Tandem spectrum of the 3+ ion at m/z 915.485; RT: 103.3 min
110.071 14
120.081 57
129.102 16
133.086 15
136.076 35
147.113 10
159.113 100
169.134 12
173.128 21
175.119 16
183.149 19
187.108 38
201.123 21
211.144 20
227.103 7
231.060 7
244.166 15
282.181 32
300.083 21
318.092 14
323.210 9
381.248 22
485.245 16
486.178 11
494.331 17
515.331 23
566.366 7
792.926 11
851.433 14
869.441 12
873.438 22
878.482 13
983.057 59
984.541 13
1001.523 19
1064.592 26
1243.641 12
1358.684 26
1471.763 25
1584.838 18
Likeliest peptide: SVDDSLYPIAVLIDELKNEDVQLR, probability 90%
Modifications: none; Elemental formula: C121H198N30O42; Theoretical neutral mass: 2743.4280 Da; Intensity explained: 74%; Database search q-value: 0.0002; Protein's organism: Drosophila melanogaster; Measured neutral mass: 2743.433 Da
Fragment matches: 175.119 [y1] | 515.331 [y4] | 873.438 [y7] | 1001.523 [y8] | 1243.641 [y10] | 1358.684 [y11] | 1471.763 [y12] | 1584.838 [y13] | 792.926 [y13(2+)] | 983.057 [y17(2+)] | 1064.592 [y18(2+)] | 187.108 [b2] | 486.178 [b5-18] | 159.113 [a2] | 173.128 [internal-SL-28] | 183.149 [internal-PI-28] | 201.123 [internal-SL] | 211.144 [internal-PI] | 231.060 [internal-DD] | 282.181 [internal-PIA] | 300.083 [internal-DDS-18] | 318.092 [internal-DDS] | 381.248 [internal-PIAV] | 494.331 [internal-PIAVL] | 136.076 [imm. Y]

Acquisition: The sample was obtained from Drosophila melanogaster. Digestion: trypsin. Acquired on Q Exactive with HCD.